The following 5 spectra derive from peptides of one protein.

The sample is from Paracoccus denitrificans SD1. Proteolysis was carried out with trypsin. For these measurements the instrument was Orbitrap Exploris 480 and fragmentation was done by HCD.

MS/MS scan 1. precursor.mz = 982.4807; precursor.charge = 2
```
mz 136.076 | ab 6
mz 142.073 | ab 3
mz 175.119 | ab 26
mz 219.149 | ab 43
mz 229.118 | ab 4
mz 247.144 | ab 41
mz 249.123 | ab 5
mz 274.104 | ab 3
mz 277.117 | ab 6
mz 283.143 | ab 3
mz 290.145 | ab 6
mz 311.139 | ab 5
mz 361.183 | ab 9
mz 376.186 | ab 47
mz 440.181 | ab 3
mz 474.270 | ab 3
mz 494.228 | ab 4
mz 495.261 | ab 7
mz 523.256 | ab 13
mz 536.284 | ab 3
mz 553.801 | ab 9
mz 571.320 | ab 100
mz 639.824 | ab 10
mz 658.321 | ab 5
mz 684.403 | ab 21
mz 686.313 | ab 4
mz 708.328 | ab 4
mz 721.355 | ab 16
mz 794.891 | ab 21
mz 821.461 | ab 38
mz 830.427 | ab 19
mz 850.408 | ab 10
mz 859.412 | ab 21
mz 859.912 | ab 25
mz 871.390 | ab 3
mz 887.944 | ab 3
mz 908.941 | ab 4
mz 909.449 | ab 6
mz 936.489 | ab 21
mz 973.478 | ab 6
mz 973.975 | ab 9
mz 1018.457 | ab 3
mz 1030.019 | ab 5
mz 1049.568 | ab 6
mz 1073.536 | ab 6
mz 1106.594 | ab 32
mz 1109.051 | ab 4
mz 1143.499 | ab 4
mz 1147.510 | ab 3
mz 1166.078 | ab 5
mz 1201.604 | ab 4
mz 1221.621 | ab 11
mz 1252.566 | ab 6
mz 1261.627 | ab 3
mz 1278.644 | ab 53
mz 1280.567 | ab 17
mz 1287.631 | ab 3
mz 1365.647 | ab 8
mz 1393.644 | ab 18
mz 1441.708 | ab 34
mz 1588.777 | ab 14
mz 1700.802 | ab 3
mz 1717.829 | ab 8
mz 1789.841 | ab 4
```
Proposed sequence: FVEFYGDGLDHLPLADR - 99%
Matched peaks: imm Y at 136.076, y1 at 175.119, a2 at 219.149, int(VE) at 229.118, b2 at 247.144, int(EF-28) at 249.123, int(EF) at 277.117, int(FY-28) at 283.143, y2 at 290.145, int(FY) at 311.139, y3 at 361.183, b3 at 376.186, int(EFY) at 440.181, y4 at 474.270, a4 at 495.261, b4 at 523.256, y10^2 at 553.801, y5 at 571.320, y12^2 at 639.824, a5 at 658.321, y6 at 684.403, b5 at 686.313, y13^2 at 721.355, y14^2 at 794.891, y7 at 821.461, y15-18^2 at 850.408, y15^2 at 859.412, y15^2 13C at 859.912, y16^2 at 908.941, y16^2 13C at 909.449, y8 at 936.489, precursor-18^2 at 973.478, precursor-17^2 at 973.975, y9 at 1049.568, y10 at 1106.594, b10 at 1143.499, y11 at 1221.621, a11 at 1252.566, y12-17 at 1261.627, y12 at 1278.644, b11 at 1280.567, a12 at 1365.647, b12 at 1393.644, y13 at 1441.708, y14 at 1588.777, y15-17 at 1700.802, y15 at 1717.829, b16 at 1789.841

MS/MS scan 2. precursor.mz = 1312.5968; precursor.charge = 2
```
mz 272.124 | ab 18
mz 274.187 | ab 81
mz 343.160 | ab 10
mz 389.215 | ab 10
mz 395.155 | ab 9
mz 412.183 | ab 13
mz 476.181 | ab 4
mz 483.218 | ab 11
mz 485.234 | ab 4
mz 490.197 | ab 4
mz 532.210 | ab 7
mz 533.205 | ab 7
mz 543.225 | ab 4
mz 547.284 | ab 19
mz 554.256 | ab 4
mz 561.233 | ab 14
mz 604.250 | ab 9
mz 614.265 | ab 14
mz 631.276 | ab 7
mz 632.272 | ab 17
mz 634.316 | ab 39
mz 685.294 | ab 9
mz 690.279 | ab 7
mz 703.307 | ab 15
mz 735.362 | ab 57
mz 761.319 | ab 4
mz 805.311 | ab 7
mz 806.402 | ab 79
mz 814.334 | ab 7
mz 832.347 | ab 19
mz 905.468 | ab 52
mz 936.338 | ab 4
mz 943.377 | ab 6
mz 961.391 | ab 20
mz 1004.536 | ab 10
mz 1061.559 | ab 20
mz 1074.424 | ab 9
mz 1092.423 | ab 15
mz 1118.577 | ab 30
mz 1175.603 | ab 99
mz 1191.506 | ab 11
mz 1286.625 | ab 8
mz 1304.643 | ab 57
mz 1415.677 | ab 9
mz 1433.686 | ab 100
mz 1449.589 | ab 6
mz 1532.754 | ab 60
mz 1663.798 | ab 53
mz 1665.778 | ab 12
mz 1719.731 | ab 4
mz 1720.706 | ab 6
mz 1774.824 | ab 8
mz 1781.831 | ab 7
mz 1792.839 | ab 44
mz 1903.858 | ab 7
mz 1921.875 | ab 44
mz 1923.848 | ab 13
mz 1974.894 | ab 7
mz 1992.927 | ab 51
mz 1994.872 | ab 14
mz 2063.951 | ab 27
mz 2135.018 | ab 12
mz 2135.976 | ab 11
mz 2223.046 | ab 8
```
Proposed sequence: GVDMSAAAEEMVEEGGGVVATSGTDVR - 99%
Matched peaks: b3 at 272.124, y2 at 274.187, int(AAAE) at 343.160, y3 at 389.215, b5 at 490.197, b6-18 at 543.225, y5 at 547.284, b6 at 561.233, b7-18 at 614.265, b7 at 632.272, y6 at 634.316, b8-18 at 685.294, b8 at 703.307, y7 at 735.362, y8 at 806.402, b9-18 at 814.334, b9 at 832.347, y9 at 905.468, b10-18 at 943.377, b10 at 961.391, y10 at 1004.536, y11 at 1061.559, b11-18 at 1074.424, b11 at 1092.423, y12 at 1118.577, y13 at 1175.603, b12 at 1191.506, y14-18 at 1286.625, y14 at 1304.643, y15-18 at 1415.677, y15 at 1433.686, b14 at 1449.589, y16 at 1532.754, y17 at 1663.798, b18 at 1719.731, y18-18 at 1774.824, y18 at 1792.839, y19-18 at 1903.858, y19 at 1921.875, y20-18 at 1974.894, y20 at 1992.927, y21 at 2063.951

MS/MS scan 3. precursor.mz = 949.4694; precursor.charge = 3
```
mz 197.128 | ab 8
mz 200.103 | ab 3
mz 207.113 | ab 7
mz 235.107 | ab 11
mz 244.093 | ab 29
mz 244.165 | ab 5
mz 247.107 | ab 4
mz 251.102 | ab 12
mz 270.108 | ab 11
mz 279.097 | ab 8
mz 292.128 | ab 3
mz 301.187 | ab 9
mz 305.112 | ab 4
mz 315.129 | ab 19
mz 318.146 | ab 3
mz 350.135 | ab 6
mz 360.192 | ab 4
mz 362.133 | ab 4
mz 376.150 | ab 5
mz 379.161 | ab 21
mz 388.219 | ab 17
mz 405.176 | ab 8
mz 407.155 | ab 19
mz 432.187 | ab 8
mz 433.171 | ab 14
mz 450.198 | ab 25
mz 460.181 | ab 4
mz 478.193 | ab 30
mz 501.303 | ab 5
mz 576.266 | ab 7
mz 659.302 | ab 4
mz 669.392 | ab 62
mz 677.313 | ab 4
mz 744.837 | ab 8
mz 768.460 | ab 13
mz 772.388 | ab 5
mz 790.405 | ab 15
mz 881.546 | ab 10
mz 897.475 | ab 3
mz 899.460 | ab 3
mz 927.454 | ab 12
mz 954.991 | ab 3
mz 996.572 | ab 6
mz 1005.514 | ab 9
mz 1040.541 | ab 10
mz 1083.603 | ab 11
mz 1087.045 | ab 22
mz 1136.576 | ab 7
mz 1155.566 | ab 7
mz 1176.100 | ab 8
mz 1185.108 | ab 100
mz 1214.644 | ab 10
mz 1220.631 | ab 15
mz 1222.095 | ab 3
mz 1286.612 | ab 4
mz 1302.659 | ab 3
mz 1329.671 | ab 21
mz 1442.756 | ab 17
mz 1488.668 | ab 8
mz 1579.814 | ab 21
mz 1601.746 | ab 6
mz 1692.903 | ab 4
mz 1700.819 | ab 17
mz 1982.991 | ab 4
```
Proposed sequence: GADYAPVYTDTLHLDMSDIVPAISGPK - 99%
Matched peaks: int(PV) at 197.128, int(YA-28) at 207.113, int(YA) at 235.107, b3 at 244.093, y2 at 244.165, int(DY-28) at 251.102, int(DY) at 279.097, y3 at 301.187, int(ADY) at 350.135, int(PVY) at 360.192, a4 at 379.161, y4 at 388.219, b4 at 407.155, a5 at 450.198, b5-18 at 460.181, b5 at 478.193, y5 at 501.303, int(PVYTD) at 576.266, y7 at 669.392, int(PVYTDT) at 677.313, y8 at 768.460, y15^2 at 790.405, y9 at 881.546, y17^2 at 897.475, y18^2 at 954.991, y10 at 996.572, y19^2 at 1005.514, y11 at 1083.603, y20^2 at 1087.045, y21^2 at 1136.576, y22-18^2 at 1176.100, y22^2 at 1185.108, y12 at 1214.644, y23^2 at 1220.631, y13 at 1329.671, y14 at 1442.756, y15 at 1579.814, y16 at 1692.903

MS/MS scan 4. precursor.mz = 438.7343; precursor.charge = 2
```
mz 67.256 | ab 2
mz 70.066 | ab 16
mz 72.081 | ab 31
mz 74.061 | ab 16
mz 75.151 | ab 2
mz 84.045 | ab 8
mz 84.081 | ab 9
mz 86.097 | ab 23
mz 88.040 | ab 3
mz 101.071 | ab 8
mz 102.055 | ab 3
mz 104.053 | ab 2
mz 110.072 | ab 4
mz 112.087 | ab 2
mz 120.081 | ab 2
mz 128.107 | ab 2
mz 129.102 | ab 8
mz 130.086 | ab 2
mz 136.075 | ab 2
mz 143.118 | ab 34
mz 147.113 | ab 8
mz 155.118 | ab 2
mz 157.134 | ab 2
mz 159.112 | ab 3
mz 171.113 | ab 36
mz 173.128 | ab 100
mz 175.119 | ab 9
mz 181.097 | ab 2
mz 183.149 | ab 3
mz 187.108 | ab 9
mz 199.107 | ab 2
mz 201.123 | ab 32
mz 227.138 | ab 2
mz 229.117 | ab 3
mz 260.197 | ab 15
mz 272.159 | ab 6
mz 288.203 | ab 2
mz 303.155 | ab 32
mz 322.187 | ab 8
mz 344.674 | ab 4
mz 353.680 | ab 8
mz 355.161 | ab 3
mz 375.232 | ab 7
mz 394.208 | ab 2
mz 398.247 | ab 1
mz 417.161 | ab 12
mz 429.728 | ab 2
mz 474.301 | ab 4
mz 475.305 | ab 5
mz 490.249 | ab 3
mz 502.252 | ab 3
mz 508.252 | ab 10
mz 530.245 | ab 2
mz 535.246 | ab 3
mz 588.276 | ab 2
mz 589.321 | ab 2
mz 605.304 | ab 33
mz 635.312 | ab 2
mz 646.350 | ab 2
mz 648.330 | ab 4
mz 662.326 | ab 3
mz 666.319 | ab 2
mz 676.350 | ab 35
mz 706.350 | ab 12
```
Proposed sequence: TVSVDDIK - 90%
Matched peaks: imm V at 72.081, a1 at 74.061, imm K-17 at 84.081, imm L/I at 86.097, imm D at 88.040, y1-18 at 129.102, y1-17 at 130.086, y1 at 147.113, int(VS-28) at 159.112, a2 at 173.128, int(VS) at 187.108, b2 at 201.123, int(DI) at 229.117, y2 at 260.197, int(SVDD) at 417.161, precursor-18^2 at 429.728, y4 at 490.249, b5 at 502.252, y5 at 589.321, y6 at 676.350

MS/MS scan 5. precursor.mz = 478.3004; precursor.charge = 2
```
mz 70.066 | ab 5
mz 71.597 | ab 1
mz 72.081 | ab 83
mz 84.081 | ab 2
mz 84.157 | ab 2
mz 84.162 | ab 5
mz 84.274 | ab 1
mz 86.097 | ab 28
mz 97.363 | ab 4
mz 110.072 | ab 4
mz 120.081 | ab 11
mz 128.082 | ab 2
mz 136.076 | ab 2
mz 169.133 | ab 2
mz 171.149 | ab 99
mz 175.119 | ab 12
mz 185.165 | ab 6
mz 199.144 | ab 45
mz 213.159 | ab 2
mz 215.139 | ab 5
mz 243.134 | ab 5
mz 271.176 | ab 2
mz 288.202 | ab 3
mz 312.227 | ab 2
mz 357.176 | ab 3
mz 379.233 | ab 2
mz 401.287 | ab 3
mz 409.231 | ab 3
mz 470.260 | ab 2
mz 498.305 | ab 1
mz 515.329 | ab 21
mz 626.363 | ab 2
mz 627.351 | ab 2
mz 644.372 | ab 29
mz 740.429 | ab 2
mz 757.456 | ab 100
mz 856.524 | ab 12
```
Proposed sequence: VVLENLLR - 99%
Matched peaks: imm V at 72.081, imm L/I at 86.097, a2 at 171.149, y1 at 175.119, int(VL-28) at 185.165, b2 at 199.144, int(VL) at 213.159, int(LE-28) at 215.139, int(LE) at 243.134, y2-17 at 271.176, y2 at 288.202, b3 at 312.227, int(LEN) at 357.176, y6^2 at 379.233, y3 at 401.287, int(LENL) at 470.260, y4-17 at 498.305, y4 at 515.329, y5-18 at 626.363, y5-17 at 627.351, y5 at 644.372, y6-17 at 740.429, y6 at 757.456, y7 at 856.524

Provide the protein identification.
Aconitate hydratase (Pden_4301, A1BA21).

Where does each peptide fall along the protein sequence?
VVLENLLR (48-55), TVSVDDIK (62-69), FVEFYGDGLDHLPLADR (291-307), GADYAPVYTDTLHLDMSDIVPAISGPK (359-385), GVDMSAAAEEMVEEGGGVVATSGTDVR (409-435).

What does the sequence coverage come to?
A total of 87 of 919 residues (9%).